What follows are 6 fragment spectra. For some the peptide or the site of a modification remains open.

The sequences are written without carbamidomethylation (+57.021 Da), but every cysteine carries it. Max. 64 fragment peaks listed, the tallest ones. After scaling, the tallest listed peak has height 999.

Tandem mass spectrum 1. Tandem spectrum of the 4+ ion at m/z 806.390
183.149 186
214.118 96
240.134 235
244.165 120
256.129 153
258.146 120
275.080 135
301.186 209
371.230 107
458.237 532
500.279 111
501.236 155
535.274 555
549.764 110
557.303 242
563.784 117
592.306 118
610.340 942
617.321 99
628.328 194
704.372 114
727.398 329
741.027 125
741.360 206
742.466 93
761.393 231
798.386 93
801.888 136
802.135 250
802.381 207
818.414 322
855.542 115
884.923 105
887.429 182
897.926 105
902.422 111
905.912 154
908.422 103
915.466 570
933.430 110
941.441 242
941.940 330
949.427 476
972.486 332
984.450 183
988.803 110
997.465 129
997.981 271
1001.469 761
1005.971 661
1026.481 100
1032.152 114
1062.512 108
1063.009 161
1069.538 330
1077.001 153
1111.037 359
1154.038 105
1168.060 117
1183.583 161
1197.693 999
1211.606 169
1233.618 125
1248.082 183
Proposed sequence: no confident match
Measured neutral mass: 3221.531 Da

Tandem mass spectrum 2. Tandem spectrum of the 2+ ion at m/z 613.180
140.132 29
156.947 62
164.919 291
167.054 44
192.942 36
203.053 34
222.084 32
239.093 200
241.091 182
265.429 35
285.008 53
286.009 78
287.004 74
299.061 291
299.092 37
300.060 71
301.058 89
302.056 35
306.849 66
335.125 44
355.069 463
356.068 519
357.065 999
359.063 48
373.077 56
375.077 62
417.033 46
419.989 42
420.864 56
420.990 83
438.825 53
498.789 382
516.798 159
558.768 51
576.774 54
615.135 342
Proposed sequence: not identified
Measured neutral mass: 1224.345 Da

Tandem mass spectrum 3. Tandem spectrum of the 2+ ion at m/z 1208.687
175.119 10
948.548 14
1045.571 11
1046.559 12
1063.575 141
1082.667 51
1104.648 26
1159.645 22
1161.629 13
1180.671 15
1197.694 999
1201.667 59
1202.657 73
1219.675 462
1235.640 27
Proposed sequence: unknown
Measured neutral mass: 2415.359 Da

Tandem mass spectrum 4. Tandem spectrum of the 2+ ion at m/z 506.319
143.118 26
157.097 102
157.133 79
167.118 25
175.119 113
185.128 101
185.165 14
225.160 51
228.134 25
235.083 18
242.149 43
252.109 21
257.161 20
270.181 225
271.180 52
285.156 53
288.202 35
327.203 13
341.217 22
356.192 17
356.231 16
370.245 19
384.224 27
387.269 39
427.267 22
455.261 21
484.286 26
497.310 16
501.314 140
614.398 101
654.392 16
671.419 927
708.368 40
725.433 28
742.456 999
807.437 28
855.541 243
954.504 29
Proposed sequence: no confident match
Measured neutral mass: 1010.623 Da

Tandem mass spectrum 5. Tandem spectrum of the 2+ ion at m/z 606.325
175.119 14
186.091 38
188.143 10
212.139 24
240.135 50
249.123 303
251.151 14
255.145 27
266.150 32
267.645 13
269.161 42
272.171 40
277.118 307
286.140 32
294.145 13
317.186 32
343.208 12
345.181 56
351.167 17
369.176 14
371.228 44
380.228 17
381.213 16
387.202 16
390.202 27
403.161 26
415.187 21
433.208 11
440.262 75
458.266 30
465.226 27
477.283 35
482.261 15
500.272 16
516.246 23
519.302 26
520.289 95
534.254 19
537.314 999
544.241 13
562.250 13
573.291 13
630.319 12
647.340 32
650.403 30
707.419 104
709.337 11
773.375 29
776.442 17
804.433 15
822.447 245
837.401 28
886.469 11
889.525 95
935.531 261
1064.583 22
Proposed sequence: not identified
Measured neutral mass: 1210.635 Da

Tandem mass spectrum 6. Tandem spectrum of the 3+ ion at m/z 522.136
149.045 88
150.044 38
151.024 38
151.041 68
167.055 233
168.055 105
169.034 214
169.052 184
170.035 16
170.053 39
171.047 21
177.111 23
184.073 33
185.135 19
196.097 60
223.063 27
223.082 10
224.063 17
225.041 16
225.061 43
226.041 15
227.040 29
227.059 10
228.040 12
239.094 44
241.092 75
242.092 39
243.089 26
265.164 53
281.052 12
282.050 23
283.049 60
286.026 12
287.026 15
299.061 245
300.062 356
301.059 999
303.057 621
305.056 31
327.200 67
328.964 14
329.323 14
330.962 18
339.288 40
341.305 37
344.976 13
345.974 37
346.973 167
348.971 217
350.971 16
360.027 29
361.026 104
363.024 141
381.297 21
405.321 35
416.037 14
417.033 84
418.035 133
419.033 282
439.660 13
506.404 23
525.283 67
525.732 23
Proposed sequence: not identified
Measured neutral mass: 1563.386 Da

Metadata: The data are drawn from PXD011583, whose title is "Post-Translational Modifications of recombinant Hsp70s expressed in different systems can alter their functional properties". The study examines post-translational modifications (phosphorylation, ubiquitination, acetylation) of recombinant Hsp70 proteins produced in different expression systems, and whether these modifications alter their functional properties. Purified proteins were separated by SDS-PAGE and gel sections were analysed by LC-MS/MS with an inclusion list of predicted modified peptides. Sample conditions: extract: in-gel trypsin digest. Instrument | Q Exactive.